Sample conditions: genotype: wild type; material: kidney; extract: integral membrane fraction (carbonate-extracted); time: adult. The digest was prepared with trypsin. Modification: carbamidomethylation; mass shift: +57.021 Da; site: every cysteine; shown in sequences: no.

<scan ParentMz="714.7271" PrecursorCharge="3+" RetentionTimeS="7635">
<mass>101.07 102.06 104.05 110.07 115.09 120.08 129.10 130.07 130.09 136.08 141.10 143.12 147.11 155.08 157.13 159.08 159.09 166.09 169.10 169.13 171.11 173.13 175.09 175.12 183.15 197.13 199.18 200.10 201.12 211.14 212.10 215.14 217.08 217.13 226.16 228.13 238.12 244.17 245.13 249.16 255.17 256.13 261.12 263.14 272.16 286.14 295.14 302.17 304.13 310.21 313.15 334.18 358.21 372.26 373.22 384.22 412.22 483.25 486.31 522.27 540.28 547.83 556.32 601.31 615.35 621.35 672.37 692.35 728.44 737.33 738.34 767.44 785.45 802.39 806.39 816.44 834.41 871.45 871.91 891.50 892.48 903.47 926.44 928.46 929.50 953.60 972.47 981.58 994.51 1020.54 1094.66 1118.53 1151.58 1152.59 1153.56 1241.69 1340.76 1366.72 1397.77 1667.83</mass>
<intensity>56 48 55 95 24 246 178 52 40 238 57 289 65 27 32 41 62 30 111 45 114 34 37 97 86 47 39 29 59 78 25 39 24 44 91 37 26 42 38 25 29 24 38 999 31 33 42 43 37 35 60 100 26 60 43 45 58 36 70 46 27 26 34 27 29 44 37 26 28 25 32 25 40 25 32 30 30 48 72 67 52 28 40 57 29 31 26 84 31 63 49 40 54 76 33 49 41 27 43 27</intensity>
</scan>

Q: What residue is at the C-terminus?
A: F, that is, phenylalanine.

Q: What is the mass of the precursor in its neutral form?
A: 2141.159 Da, found by subtracting 1.00728 from the m/z and multiplying the difference by 3.

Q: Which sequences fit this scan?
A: LPFKPTTPVIM[Oxidation]VGPGTGVAPF - 0.99

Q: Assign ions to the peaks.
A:
mz,ion
263.14,y2
120.08,Imm-F
334.18,y3
183.15,a2
981.58,b9
211.14,b2
486.31,b4
313.15,internal GPGT
104.05,Imm-M
1241.69,b11
1094.66,b10
384.22,b7-H2O(2+)
621.35,b11(2+)
373.22,internal PFK
1397.77,b13
1340.76,b12
785.45,b7
245.13,y2-H2O
228.13,internal GVA
483.25,internal PGTGVA
310.21,internal PVI
556.32,internal PVIM[Oxidation]V
166.09,y1
358.21,b3
547.83,b10(2+)
238.12,internal PGT-H2O
767.44,b7-H2O
212.10,internal GPG
256.13,internal PGT

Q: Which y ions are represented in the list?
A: y1, y2 and y3.